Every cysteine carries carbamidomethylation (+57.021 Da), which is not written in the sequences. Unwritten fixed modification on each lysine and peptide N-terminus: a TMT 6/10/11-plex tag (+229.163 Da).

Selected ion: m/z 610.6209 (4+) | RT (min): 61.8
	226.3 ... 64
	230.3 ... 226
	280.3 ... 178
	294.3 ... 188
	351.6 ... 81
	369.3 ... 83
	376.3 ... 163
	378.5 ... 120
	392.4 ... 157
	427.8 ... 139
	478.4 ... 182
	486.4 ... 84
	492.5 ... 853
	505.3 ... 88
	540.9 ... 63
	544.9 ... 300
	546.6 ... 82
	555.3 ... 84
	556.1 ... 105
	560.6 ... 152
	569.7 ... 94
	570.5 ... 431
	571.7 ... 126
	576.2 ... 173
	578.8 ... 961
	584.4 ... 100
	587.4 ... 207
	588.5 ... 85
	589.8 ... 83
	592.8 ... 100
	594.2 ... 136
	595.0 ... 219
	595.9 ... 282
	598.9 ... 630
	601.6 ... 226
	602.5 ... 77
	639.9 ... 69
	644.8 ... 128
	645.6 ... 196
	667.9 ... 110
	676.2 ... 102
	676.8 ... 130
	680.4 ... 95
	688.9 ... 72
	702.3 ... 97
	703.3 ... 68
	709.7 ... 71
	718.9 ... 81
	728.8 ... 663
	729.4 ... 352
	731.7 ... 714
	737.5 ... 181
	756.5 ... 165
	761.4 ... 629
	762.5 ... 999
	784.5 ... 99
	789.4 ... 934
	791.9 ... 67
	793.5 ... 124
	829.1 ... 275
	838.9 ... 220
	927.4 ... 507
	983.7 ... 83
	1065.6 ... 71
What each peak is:
294.3: b1++
376.3: y1
392.4: b3++
427.8: b4++
492.5: b5++
505.3: y2
540.9: b6++
544.9: y5++
570.5: b10+++
587.4: b1
588.5: b1 iso1
644.8: y7++
676.8: b9++
680.4: y8++
688.9: b13+++
728.8: y9++
731.7: y4
793.5: y10++
829.1: y11++
927.4: y13++
983.7: b5
Hits:
* KPVAEPAAEKPEEK [99%]
Modified residues: only the fixed ones | Chemical formula: C99[13C]16H191N21[15N]4O31 | Mass error: -0.5 ppm | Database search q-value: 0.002 | Residues the ladder does not order: P2-V3, A8-E9, P11-E12

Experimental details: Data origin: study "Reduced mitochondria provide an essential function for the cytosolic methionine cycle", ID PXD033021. Sample organism: Paratrimastix pyriformis. Conditions of this sample: material: cells; tmt channels: differential centrifugation subcellular fractions (LOPIT). The digest was prepared with trypsin. Tandem mass spectra were obtained on Orbitrap Fusion by means of CID fragmentation. Fragment m/z values are accurate only to about 0.5.